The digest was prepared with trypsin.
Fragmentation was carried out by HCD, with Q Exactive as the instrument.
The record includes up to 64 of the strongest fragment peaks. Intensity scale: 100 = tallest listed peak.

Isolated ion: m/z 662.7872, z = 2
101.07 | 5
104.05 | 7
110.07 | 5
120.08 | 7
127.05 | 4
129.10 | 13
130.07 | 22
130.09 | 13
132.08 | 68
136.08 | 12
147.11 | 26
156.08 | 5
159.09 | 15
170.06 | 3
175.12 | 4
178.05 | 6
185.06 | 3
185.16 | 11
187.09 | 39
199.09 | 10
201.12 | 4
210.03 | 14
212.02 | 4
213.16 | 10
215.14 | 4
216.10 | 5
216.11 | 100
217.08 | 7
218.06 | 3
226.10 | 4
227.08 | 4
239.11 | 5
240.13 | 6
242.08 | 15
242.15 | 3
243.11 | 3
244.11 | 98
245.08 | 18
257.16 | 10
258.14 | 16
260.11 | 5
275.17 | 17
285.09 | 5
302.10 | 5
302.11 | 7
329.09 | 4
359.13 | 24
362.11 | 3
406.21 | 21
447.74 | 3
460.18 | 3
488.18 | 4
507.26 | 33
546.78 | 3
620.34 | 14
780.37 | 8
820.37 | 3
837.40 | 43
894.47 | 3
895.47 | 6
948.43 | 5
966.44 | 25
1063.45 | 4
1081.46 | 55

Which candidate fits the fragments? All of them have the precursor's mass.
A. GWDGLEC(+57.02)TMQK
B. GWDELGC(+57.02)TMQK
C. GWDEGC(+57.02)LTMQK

GWDEGC(+57.02)LTMQK, candidate C.

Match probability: 99%
Ion assignments: 147.11 (y1+), 275.17 (y2+), 406.21 (y3+), 507.26 (y4+), 620.34 (y5+), 780.37 (y6+), 837.40 (y7+), 966.44 (y8+), 1081.46 (y9+), 244.11 (b2+), 359.13 (b3+), 488.18 (b4+), 129.10 (y1-H2O+), 130.09 (y1-NH3+), 257.16 (y2-H2O+), 258.14 (y2-NH3+), 820.37 (y7-NH3+), 948.43 (y8-H2O+), 1063.45 (y9-H2O+), 226.10 (b2-H2O+), 216.11 (a2+), 460.18 (a4+), 215.14 (int(LT)), 217.08 (int(DE-CO)), 218.06 (int(GC(+57.02))), 245.08 (int(DE)), 260.11 (int(MQ)), 302.10 (int(DEG)), 302.11 (int(WD)), 101.07 (imm Q), 104.05 (imm M), 159.09 (imm W)